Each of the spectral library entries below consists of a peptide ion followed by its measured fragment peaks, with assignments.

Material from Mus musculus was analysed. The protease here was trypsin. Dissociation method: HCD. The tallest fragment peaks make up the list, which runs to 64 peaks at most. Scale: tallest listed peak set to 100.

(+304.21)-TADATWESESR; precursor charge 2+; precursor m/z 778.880
	(155.070, 5)
	(155.181, 3)
	(155.738, 2)
	(155.850, 3)
	(158.092, 6) <y1-NH3>
	(159.091, 13) <immonium W>
	(175.119, 12) <y1>
	(230.170, 7)
	(233.180, 2)
	(245.124, 7) <y2-NH3>
	(262.151, 37) <y2>
	(305.214, 3) <whole tag>
	(316.128, 2) <int WE>
	(356.155, 2)
	(406.262, 10) <b1>
	(461.199, 6) <y4-NH3>
	(466.744, 2)
	(477.299, 4) <b2>
	(478.226, 24) <y4>
	(592.327, 35) <b3>
	(607.267, 3) <y5>
	(617.300, 2)
	(663.364, 9) <b4>
	(746.402, 5) <b5-H2O>
	(754.871, 2)
	(756.864, 10)
	(763.872, 2)
	(764.411, 19) <b5>
	(769.874, 27) <parent-H2O++>
	(776.318, 3) <y6-NH3>
	(793.345, 4) <y6>
	(894.392, 6) <y7>
	(922.495, 3) <a6>
	(932.484, 2) <b6-H2O>
	(940.457, 2)
	(947.419, 3) <y8-H2O>
	(950.487, 8) <b6>
	(965.431, 75) <y8>
	(1051.538, 2) <a7>
	(1079.532, 17) <b7>
	(1080.455, 10) <y9>
	(1137.512, 3)
	(1148.552, 2) <b8-H2O>
	(1151.494, 16) <y10>
	(1166.565, 3) <b8>
	(1252.540, 7)
	(1277.593, 4) <b9-H2O>
	(1295.608, 14) <b9>
	(1324.578, 9)
	(1327.590, 9)
	(1351.594, 3)
	(1377.602, 7)
	(1378.590, 11)
	(1382.617, 8)
	(1384.613, 10)
	(1394.618, 35)
	(1395.616, 100)
	(1399.627, 41)
	(1400.629, 56)
	(1402.633, 63)
	(1423.610, 7)
	(1427.619, 3)
	(1428.624, 5)
	(1430.627, 3)
Assignment confidence: high

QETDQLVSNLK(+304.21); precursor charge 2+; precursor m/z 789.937
	(136.075, 11)
	(154.097, 16)
	(168.113, 37)
	(175.119, 12)
	(182.092, 8)
	(212.103, 47)
	(213.087, 6)
	(217.082, 8) <int TD>
	(230.113, 5) <a2>
	(230.170, 6)
	(240.098, 33) <b2-H2O>
	(241.082, 7) <b2-NH3>
	(244.093, 9) <int DQ>
	(258.109, 10) <b2>
	(267.097, 8)
	(289.096, 19)
	(305.214, 8) <whole tag>
	(310.139, 9)
	(320.123, 6)
	(321.209, 12)
	(327.130, 12) <int TDQ-H2O>
	(336.219, 6)
	(338.134, 14)
	(342.129, 9) <b3-NH3>
	(345.140, 11) <int TDQ>
	(388.288, 6)
	(402.179, 6)
	(407.156, 6)
	(439.146, 6)
	(451.320, 100) <y1>
	(456.173, 8) <b4-H2O>
	(457.156, 9) <b4-NH3>
	(470.170, 9)
	(474.182, 9) <b4>
	(498.165, 15)
	(535.215, 6)
	(564.404, 45) <y2>
	(584.230, 7) <b5-H2O>
	(585.214, 13) <b5-NH3>
	(602.239, 6) <b5>
	(626.223, 13)
	(651.435, 64)
	(678.446, 18) <y3>
	(697.316, 10) <b6-H2O>
	(698.297, 17) <b6-NH3>
	(739.308, 6)
	(748.451, 6) <y4-NH3>
	(759.898, 8)
	(762.469, 7)
	(765.478, 92) <y4>
	(780.478, 60)
	(780.936, 13) <parent-H2O++>
	(804.358, 7)
	(864.547, 53) <y5>
	(893.562, 44)
	(977.630, 15) <y6>
	(1004.593, 8)
	(1021.619, 15)
	(1105.689, 5) <y7>
	(1181.654, 12)
	(1252.688, 5)
	(1339.723, 44)
	(1397.647, 6)
	(1540.712, 7)
Assignment confidence: high

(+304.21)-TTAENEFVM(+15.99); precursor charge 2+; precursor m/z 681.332
	(120.081, 60) <immonium F>
	(121.950, 2)
	(149.026, 7)
	(166.053, 72) <y1>
	(166.086, 2)
	(199.071, 1)
	(201.086, 1) <int AE>
	(201.123, 8) <y2-CH4SO>
	(216.098, 3) <int EN-CO>
	(219.149, 5) <int FV-CO>
	(226.082, 9) <int EN-H2O>
	(230.170, 2)
	(244.093, 15) <int EN>
	(247.144, 2) <int FV>
	(265.121, 42) <y2>
	(280.671, 2)
	(305.214, 1) <whole tag>
	(315.130, 1) <int AEN>
	(338.098, 2)
	(354.198, 3)
	(355.124, 2) <int ENE-H2O>
	(356.108, 2)
	(373.134, 2) <int ENE>
	(391.160, 2) <int NEF>
	(402.707, 1)
	(406.261, 7) <b1>
	(411.219, 4)
	(412.190, 4) <y3>
	(451.319, 3)
	(458.222, 1)
	(467.228, 3)
	(475.741, 15)
	(489.300, 2) <b2-H2O>
	(507.310, 11) <b2>
	(526.764, 2)
	(550.352, 2) <a3>
	(560.336, 3) <b3-H2O>
	(578.347, 26) <b3>
	(596.302, 1)
	(628.838, 5)
	(649.333, 1) <parent-CH4SO++>
	(679.390, 3) <a4>
	(706.385, 1)
	(707.389, 53) <b4>
	(724.415, 1)
	(793.435, 2) <a5>
	(804.405, 1) <b5-NH3>
	(821.431, 31) <b5>
	(822.421, 2)
	(894.456, 1)
	(906.485, 2)
	(922.480, 10) <a6>
	(932.462, 3) <b6-H2O>
	(933.446, 3) <b6-NH3>
	(949.470, 2)
	(950.474, 100) <b6>
	(1052.522, 3)
	(1069.548, 14) <a7>
	(1079.529, 3) <b7-H2O>
	(1080.516, 5) <b7-NH3>
	(1097.542, 46) <b7>
	(1168.614, 3) <a8>
	(1179.581, 1) <b8-NH3>
	(1196.609, 14) <b8>
Assignment confidence: high

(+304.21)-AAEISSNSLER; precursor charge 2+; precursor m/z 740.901
	(146.630, 2)
	(146.741, 4)
	(158.092, 2) <y1-NH3>
	(175.119, 18) <y1>
	(181.097, 1)
	(184.108, 2)
	(230.170, 3)
	(232.177, 3)
	(233.180, 4)
	(269.124, 2)
	(287.135, 2) <y2-NH3>
	(304.161, 2) <y2>
	(305.214, 5) <whole tag>
	(348.256, 3) <a1>
	(376.251, 10) <b1>
	(388.288, 1)
	(388.727, 2)
	(447.289, 3) <b2>
	(451.320, 2)
	(504.277, 2) <y4>
	(522.307, 1)
	(523.776, 2)
	(532.782, 2)
	(548.336, 2) <a3>
	(576.331, 13) <b3>
	(601.295, 1) <y5-NH3>
	(618.319, 2) <y5>
	(672.366, 4)
	(689.415, 6) <b4>
	(705.351, 2) <y6>
	(708.841, 1)
	(708.892, 2)
	(719.890, 1)
	(725.894, 1)
	(731.895, 10) <parent-H2O++>
	(776.447, 4) <b5>
	(792.384, 5) <y7>
	(808.382, 2)
	(845.470, 1) <b6-H2O>
	(863.478, 2) <b6>
	(905.468, 11) <y8>
	(977.525, 3) <b7>
	(1034.510, 6) <y9>
	(1046.542, 3) <b8-H2O>
	(1064.555, 4) <b8>
	(1105.548, 12) <y10>
	(1159.627, 1) <b9-H2O>
	(1176.583, 5)
	(1230.595, 1)
	(1248.621, 5)
	(1251.631, 3)
	(1290.645, 1)
	(1301.645, 3)
	(1302.637, 9)
	(1305.641, 2)
	(1306.684, 6) <b10>
	(1308.656, 1)
	(1318.663, 5)
	(1319.658, 56)
	(1320.658, 100)
	(1323.666, 17)
	(1348.658, 3)
	(1349.658, 7)
	(1352.668, 1)
Assignment confidence: high

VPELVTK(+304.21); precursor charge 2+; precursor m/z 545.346
	(168.113, 5)
	(169.133, 12) <a2>
	(178.086, 1)
	(185.165, 2) <int LV-CO>
	(197.128, 16) <b2>
	(199.108, 11) <int PE-CO>
	(210.160, 7)
	(212.103, 4)
	(213.160, 2) <int LV>
	(215.139, 3) <int EL-CO>
	(225.123, 1) <int EL-H2O>
	(227.103, 37) <int PE>
	(230.170, 3)
	(233.180, 1)
	(240.098, 2)
	(243.134, 5) <int EL>
	(263.103, 2)
	(298.176, 2) <a3>
	(305.214, 2) <whole tag>
	(308.160, 2) <b3-H2O>
	(326.171, 22) <b3>
	(340.187, 35) <int PEL>
	(342.203, 1) <int ELV>
	(388.289, 2)
	(411.260, 17) <a4>
	(439.255, 33) <b4>
	(450.317, 1)
	(451.320, 32) <y1>
	(486.806, 5) <y6-H2O++>
	(495.812, 28) <y6++>
	(508.342, 1)
	(510.329, 8) <a5>
	(522.292, 2)
	(522.809, 2)
	(534.357, 2) <y2-H2O>
	(536.339, 1) <parent-H2O++>
	(538.323, 8) <b5>
	(538.354, 2)
	(540.303, 2) <int PELVT>
	(551.365, 2)
	(552.368, 100) <y2>
	(562.352, 1)
	(566.349, 1)
	(621.359, 1) <b6-H2O>
	(633.426, 2) <y3-H2O>
	(639.371, 1) <b6>
	(651.436, 58) <y3>
	(736.393, 1)
	(736.889, 1)
	(737.390, 1)
	(738.432, 1)
	(738.896, 1)
	(739.442, 2)
	(739.898, 2)
	(746.510, 1) <y4-H2O>
	(764.520, 33) <y4>
	(849.487, 2)
	(850.490, 6)
	(852.492, 2)
	(853.497, 3)
	(875.552, 4) <y5-H2O>
	(893.563, 23) <y5>
	(929.551, 1)
	(990.616, 3) <y6>
Assignment confidence: high